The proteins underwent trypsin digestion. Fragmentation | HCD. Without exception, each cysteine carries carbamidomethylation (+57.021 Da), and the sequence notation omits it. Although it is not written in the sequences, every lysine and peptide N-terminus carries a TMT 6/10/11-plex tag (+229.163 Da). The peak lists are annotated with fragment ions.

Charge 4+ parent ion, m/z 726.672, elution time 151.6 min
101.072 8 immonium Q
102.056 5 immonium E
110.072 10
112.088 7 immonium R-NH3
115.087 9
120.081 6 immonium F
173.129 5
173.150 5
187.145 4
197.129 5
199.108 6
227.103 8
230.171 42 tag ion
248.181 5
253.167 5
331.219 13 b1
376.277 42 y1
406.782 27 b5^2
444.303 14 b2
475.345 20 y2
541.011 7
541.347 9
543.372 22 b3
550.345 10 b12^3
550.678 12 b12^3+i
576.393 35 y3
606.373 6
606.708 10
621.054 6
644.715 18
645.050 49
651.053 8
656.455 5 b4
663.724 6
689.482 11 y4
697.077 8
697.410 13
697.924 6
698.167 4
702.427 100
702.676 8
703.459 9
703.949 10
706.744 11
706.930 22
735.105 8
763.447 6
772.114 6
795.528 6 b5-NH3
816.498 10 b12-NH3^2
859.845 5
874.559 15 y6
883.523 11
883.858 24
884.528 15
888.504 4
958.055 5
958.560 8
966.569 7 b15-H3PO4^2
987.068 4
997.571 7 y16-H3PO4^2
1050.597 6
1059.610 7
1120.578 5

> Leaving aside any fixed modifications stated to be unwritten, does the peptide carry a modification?
Yep: phosphorylation on S14.

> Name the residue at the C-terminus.
K, lysine.

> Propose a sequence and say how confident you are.
TIVIRPPFLRPEVS(ph)DGQITVK - 0.99

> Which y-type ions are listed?
y1, y2, y3, y4 and y6.

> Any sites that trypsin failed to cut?
No.

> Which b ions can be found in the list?
b1, b2, b3, b4, b5 and b12.